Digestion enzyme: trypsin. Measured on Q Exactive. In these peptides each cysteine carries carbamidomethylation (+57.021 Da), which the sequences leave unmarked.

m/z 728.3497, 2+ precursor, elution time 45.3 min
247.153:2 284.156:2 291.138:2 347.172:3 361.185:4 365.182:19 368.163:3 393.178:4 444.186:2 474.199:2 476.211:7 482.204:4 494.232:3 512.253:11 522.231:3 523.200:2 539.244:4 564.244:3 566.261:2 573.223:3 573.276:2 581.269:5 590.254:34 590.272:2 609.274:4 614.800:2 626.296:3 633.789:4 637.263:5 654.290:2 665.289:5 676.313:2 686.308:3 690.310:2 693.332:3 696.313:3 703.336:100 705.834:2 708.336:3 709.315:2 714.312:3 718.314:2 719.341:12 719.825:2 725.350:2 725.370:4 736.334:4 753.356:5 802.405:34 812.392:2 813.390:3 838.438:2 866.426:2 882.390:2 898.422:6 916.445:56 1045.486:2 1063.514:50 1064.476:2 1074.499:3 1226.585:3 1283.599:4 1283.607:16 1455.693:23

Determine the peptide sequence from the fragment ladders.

At charge 2+, a precursor m/z of 728.3497 gives a neutral mass of 1454.685 Da.

In the y series, reading runs from the C-terminus and begins at water plus a proton (19.018):
y? 361.185: +342.167 = a gap that could be R + W
y? 476.211: +115.026 = D
y? 590.254: +114.043 = N
y? 703.336: +113.082 = L/I
y? 802.405: +99.069 = V
y? 916.445: +114.040 = N
y? 1063.514: +147.069 = F
y? 1226.585: +163.071 = Y
y? 1283.599: +57.014 = G
MH+ - last y ion: 172.09 = a gap that could be A + T

For the b series, read from the N-terminus and start from a proton (1.007):
b? 393.178: +392.171 = a stretch that the mass alone does not identify
b? 654.290: +261.112 = a gap that could be F + N
b? 753.356: +99.066 = V
b? 866.426: +113.070 = L/I

So far the sequence reads [172.09 Da]GYFNVLND[342.167 Da], with masses in place of the unread parts. Any L could be I.

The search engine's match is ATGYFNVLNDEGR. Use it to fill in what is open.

AT accounts for the 172.09 gap (calc. 172.085).
EGR accounts for the 342.167 gap (calc. 342.165).
The peptide's calculated mass is 1454.679 Da.

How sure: 99%
Fragment ions: 361.185 is y3; 365.182 is a4; 368.163 is int. GYF; 393.178 is b4; 476.211 is y4; 482.204 is int. GYFN; 522.231 is b5-H2O; 573.223 is y5-NH3; 590.254 is y5; 626.296 is a6; 633.789 is y11-NH3++; 637.263 is b6-NH3; 654.290 is b6; 686.308 is y6-NH3; 703.336 is y6; 719.341 is p-H2O++; 719.825 is p-NH3++; 736.334 is b7-NH3; 753.356 is b7; 802.405 is y7; 866.426 is b8; 898.422 is y8-H2O; 916.445 is y8; 1063.514 is y9; 1226.585 is y10; 1283.599 is y11; 1455.693 is p